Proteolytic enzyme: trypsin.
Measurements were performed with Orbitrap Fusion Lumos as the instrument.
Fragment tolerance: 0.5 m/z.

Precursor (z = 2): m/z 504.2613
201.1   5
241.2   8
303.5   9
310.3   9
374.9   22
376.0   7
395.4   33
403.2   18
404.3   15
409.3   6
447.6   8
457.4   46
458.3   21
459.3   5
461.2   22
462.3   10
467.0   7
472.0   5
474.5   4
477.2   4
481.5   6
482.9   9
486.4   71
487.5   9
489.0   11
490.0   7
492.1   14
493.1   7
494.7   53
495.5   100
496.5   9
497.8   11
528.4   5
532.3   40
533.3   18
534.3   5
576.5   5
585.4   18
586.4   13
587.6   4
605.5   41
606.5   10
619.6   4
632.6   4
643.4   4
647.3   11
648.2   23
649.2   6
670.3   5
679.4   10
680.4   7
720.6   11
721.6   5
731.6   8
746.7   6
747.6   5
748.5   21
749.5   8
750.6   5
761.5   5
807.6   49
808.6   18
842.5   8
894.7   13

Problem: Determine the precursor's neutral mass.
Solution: (m/z − 1.00728) × 2 = 1006.508 Da.

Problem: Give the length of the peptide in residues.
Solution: Residue count: 9.

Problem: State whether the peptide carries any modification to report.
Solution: No, none.

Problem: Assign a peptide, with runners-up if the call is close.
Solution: LSSDPVSFR (very strong)

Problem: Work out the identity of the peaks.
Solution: 409.3 [y3+ +SFR], 605.5 [y5+ +PV], 303.5 [y5++], 720.6 [y6+ +D], 807.6 [y7+ +S], 894.7 [y8+ +S], 201.1 [b2+ +LS], 403.2 [b4+ +SD], 495.5 [precursor-H2O++], 606.5 [y5+ M+1], 721.6 [y6+ M+1], 808.6 [y7+ M+1]

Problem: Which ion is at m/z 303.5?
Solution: m/z 303.5 is labelled y5++, which refers to the last 5 residues (PVSFR), charge 2+.

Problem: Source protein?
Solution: Importin N-terminal domain-containing protein (SELMODRAFT_233936, D8SFW6), residues 103 to 111 (not unique: other genes encoding it, 1).

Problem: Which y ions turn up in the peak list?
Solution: y3, y5, y6, y7 and y8.

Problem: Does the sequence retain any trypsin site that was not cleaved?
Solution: There are none.